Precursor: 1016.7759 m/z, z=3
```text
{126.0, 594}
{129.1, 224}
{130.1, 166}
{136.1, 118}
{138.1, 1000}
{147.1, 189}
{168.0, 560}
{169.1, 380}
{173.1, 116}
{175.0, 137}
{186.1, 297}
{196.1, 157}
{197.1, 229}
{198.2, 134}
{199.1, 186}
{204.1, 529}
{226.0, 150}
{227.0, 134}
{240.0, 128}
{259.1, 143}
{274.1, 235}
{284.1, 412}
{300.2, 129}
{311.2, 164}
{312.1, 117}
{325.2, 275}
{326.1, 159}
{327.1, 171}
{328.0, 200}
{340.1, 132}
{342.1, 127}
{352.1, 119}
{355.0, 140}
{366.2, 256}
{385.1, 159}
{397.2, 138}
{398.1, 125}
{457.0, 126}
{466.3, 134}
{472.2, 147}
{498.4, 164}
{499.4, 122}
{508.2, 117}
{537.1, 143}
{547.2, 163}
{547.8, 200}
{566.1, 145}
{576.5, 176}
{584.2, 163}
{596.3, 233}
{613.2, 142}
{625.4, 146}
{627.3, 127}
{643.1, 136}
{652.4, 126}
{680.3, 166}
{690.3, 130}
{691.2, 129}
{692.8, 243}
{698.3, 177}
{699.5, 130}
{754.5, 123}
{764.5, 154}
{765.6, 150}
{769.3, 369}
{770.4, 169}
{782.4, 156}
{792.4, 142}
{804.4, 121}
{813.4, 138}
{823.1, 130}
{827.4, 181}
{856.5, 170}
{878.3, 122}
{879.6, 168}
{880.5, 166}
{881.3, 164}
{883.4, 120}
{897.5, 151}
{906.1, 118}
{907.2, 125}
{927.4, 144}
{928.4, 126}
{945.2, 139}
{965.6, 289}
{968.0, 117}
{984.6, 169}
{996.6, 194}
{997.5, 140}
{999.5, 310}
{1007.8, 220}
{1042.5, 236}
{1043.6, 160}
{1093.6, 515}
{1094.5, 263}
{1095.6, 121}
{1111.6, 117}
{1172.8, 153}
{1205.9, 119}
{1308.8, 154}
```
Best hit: TPEEHGLYDGST(ph)DEESGAPVQAAETLHK
Chance of being right: 0.55
Not ruled out: TPEEHGLYDGS(ph)TDEESGAPVQAAETLHK (prob. 0.25); TPEEHGLYDGSTDEES(ph)GAPVQAAETLHK (prob. 0.15)
The site of the modification is ambiguous.
Precursor neutral mass: 3047.306 Da
Fragment ions, taking the likeliest candidate:
  136.1 Imm-Y
  147.1 y(1)
  199.1 b(2)
  284.1 y(2)
  300.2 a(3)
  328.0 b(3)
  397.2 y(3)
  498.4 y(4)
  627.3 y(5)
  692.8 b(13)-H3PO4++
  698.3 y(6)
  769.3 y(7)
  770.4 y(7) iso1
  897.5 y(8)
  927.4 b(8)
  996.6 y(9)
  997.5 y(9) iso1
  1042.5 b(9)
  1043.6 b(9) iso1
  1093.6 y(10)
  1094.5 y(10) iso1
  1308.8 y(13)

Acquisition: Sampled organism(s): Mus musculus. Spectra were acquired on Orbitrap Fusion Lumos. Expect fragment mass errors of up to 0.5 m/z.